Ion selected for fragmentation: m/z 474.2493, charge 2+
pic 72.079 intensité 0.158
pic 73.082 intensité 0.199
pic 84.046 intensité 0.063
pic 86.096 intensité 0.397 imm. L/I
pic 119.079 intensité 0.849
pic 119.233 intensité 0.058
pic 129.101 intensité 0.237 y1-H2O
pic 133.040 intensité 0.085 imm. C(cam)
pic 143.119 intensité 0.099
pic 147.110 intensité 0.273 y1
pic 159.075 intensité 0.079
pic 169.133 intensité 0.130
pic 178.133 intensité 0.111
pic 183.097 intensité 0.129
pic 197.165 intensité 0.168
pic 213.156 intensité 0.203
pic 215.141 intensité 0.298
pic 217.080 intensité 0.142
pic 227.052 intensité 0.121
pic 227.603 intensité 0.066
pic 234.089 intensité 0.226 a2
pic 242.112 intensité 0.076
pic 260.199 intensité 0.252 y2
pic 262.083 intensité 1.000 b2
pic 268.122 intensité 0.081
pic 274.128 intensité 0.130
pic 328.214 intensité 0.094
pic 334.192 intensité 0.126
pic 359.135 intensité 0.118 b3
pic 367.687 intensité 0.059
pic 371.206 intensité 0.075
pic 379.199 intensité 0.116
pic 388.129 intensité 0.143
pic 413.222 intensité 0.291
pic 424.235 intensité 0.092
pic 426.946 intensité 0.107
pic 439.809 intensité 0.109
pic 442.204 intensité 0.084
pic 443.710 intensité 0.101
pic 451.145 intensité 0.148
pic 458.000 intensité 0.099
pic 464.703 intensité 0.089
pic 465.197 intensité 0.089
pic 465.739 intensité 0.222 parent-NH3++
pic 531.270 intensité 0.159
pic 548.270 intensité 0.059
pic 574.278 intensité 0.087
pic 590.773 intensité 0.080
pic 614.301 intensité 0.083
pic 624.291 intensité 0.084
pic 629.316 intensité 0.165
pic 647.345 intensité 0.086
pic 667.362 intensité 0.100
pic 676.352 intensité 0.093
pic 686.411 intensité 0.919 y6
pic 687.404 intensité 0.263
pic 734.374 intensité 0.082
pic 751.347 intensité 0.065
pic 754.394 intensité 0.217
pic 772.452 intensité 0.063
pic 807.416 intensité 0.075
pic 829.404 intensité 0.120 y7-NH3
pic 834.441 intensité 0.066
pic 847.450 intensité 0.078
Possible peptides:
  TC(+57.02)PIDTLK: fairly confident
Mods: carbamidomethylation on C2
Calculated monoisotopic mass: 946.4794 Da
Cleavages seen: 4 of 7
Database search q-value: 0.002
Neutral mass: 946.484 Da
Order not shown by the fragments: T1-C2, I4-T6

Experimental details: The sample was obtained from Morus alba. Sample details: material: suspension culture cells; extract: total protein, phenol extraction, tryptic digest; time: 24 h. Proteins were subjected to digestion with trypsin. Tandem mass spectra were obtained on 6550 iFunnel Q-TOF LC/MS by means of CID fragmentation.